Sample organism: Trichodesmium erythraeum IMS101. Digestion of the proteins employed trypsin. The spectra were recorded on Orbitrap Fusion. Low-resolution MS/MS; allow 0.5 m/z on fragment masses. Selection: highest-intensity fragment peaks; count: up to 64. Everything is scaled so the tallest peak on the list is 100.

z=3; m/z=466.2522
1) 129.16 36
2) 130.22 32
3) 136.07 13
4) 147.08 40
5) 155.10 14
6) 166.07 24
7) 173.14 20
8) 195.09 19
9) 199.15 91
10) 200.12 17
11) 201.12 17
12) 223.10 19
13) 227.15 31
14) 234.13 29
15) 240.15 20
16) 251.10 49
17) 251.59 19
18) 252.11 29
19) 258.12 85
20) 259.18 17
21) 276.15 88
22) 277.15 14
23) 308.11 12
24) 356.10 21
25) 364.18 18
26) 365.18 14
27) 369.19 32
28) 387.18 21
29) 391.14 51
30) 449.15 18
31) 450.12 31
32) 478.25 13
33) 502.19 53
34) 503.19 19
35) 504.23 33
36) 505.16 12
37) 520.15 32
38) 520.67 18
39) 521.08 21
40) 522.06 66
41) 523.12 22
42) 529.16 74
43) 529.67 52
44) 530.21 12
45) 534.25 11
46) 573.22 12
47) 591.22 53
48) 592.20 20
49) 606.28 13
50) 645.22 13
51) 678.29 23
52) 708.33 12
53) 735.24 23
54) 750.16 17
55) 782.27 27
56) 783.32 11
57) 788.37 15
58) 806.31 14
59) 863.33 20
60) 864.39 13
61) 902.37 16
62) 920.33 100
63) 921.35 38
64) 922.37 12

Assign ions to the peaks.
147.08: y1 +K
276.15: y2 +E
391.14: y3 +D
504.23: y4 +L
591.22: y5 +S
678.29: y6 +S
735.24: y7 +G
806.31: y8 +A
863.33: y9 +G
920.33: y10 +G
529.16: y11²⁺ +H
227.15: b2 +LI
534.25: b5 +IHG
129.16: y1-H2O
199.15: a2
573.22: y5-H2O or b6-H2O
788.37: b9-H2O or y8-H2O
505.16: y4+i
592.20: y5+i
864.39: y9+i
921.35: y10+i

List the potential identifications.
LIIHGGAGSSLDEK (prob. 99%)

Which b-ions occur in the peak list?
b2 and b5.

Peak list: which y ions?
y1, y2, y3, y4, y5, y6, y7, y8, y9, y10 and y11.

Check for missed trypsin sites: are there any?
There are none.